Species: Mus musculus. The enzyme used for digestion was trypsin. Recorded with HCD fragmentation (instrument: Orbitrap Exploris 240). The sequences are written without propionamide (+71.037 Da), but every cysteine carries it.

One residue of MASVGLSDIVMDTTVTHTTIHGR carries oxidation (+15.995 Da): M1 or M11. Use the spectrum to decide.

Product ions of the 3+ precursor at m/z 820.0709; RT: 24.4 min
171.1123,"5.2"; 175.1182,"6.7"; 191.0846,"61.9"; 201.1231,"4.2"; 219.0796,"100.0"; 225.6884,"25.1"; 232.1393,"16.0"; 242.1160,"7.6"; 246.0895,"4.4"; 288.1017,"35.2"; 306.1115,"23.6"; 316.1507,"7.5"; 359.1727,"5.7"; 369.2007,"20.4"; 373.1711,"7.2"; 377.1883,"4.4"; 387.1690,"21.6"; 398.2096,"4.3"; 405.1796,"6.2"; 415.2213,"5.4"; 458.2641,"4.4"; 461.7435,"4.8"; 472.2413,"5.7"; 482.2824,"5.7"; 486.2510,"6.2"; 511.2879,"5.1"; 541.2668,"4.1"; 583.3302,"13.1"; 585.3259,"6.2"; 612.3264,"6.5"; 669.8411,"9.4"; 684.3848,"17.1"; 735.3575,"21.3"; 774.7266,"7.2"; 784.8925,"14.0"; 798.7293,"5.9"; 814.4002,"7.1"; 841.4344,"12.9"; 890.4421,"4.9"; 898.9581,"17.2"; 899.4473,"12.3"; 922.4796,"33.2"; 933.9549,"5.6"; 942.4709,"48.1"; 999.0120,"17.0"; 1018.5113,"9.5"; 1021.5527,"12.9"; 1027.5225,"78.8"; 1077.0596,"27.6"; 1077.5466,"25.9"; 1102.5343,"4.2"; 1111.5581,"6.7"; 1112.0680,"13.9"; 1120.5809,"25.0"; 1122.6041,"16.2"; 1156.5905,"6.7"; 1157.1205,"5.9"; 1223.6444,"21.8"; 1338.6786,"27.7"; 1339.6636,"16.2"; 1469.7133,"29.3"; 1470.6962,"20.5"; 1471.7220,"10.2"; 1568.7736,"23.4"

It is M1, and not M11, that fits b2 at 219.0796, y17(2+) at 942.4709 and y19(2+) at 1027.5225. The site is M1, and the peptide is written M[+15.9949]ASVGLSDIVMDTTVTHTTIHGR.

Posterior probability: 0.99
Peak annotations: int GL 171.1123 | y1 175.1182 | a2 191.0846 | int LS 201.1231 | b2 219.0796 | y2 232.1393 | b3-18 288.1017 | b3 306.1115 | int LSD 316.1507 | y3 369.2007 | int GLSD 373.1711 | b4-18 387.1690 | b4 405.1796 | int SDIV 415.2213 | y8(2+) 461.7435 | y4 482.2824 | y9(2+) 511.2879 | y5 583.3302 | y11(2+) 612.3264 | y12(2+) 669.8411 | y6 684.3848 | y13(2+) 735.3575 | y14(2+) 784.8925 | parent-17(3+) 814.4002 | y15(2+) 841.4344 | b9 890.4421 | y16(2+) 898.9581 | y8 922.4796 | y17-17(2+) 933.9549 | y17(2+) 942.4709 | y18(2+) 999.0120 | y19-18(2+) 1018.5113 | y9 1021.5527 | y19(2+) 1027.5225 | y20(2+) 1077.0596 | b11-18 1102.5343 | y21-18(2+) 1111.5581 | y21-17(2+) 1112.0680 | y21(2+) 1120.5809 | y10 1122.6041 | y11 1223.6444 | y12 1338.6786 | y13 1469.7133 | y14 1568.7736